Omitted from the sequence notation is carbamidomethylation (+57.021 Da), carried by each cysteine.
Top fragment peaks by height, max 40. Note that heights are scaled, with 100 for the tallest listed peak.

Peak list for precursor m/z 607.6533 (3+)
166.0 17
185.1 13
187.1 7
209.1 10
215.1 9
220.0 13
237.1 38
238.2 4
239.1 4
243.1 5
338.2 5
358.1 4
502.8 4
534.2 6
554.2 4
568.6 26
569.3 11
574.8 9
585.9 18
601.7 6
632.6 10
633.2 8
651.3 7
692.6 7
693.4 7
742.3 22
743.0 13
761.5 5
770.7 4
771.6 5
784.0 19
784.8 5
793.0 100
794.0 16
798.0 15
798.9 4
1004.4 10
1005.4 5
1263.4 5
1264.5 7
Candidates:
- VHTVVDR(+10)PQQPMTHR(+10) 0.99
Modified residues: a heavy SILAC label on R7 and a heavy SILAC label on R15; Molecular formula: C64[13C]12H125N19[15N]8O22S; Monoisotopic mass: 1819.9379 Da; Precursor mass error: +0.1 ppm; Intensity explained: 60%; Bond coverage: 7 of 14; Precursor neutral mass: 1819.938 Da
Assignments: 185.1 [y1], 554.2 [y4], 1004.4 [y8], 502.8 [y8++], 693.4 [y11++], 742.3 [y12++], 793.0 [y13++], 574.8 [y14+++], 237.1 [b2], 338.2 [b3], 784.0 [y13-H2O++], 220.0 [b2-NH3], 209.1 [a2], 585.9 [y9++ or b10++], 633.2 [b6-H2O or y5-H2O], 601.7 [prec-H2O+++], 1005.4 [y8 iso1]

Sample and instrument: The sample derives from Homo sapiens. Source instrument: Orbitrap Fusion. Fragment tolerance: 0.5 m/z.